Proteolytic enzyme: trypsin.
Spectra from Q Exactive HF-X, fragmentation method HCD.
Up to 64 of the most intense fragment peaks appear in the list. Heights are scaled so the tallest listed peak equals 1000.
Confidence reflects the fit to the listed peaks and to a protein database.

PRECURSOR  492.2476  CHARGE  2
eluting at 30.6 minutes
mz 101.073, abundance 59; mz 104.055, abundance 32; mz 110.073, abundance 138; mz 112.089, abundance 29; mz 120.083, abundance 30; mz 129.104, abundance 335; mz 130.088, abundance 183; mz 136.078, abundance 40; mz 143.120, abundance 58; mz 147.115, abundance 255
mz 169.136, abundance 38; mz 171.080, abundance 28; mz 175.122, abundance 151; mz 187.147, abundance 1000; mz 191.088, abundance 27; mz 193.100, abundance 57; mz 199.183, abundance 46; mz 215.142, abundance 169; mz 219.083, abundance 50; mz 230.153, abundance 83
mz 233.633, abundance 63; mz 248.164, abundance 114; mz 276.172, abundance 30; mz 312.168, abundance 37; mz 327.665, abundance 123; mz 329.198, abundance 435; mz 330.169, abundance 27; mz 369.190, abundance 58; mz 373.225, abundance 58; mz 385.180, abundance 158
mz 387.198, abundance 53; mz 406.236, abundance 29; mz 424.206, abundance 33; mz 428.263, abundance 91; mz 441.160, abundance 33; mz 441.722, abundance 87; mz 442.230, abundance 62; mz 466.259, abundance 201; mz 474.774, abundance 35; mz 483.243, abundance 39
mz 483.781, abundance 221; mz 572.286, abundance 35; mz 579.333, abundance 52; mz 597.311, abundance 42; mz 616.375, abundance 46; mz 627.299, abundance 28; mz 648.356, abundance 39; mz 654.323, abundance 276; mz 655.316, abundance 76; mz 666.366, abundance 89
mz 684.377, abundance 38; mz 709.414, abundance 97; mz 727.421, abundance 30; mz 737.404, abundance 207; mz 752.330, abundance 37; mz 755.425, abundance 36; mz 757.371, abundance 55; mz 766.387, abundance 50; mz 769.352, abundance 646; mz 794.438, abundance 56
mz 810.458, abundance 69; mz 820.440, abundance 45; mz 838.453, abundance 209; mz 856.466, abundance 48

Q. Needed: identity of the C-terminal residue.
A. Arginine, written R.

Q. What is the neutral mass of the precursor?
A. Mass (neutral) 982.481 Da, computed as (m/z − 1.00728) × 2.

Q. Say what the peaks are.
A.
175.122	y1
329.198	y3
466.259	y4
233.633	y4^2
654.323	y6
327.665	y6^2
769.352	y7
385.180	y7^2
441.722	y8^2
215.142	b2
330.169	b3
312.168	y3-NH3
752.330	y7-NH3
187.147	a2
483.243	prec-H2O^2
441.160	int(DGMH)
104.055	immonium M
110.073	immonium H
112.089	immonium R-NH3

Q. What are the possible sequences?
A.
1. TLDGMHPGR [99%]

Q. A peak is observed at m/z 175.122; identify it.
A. Assignment for m/z 175.122: y1, i.e. the last residue (R), charge 1+.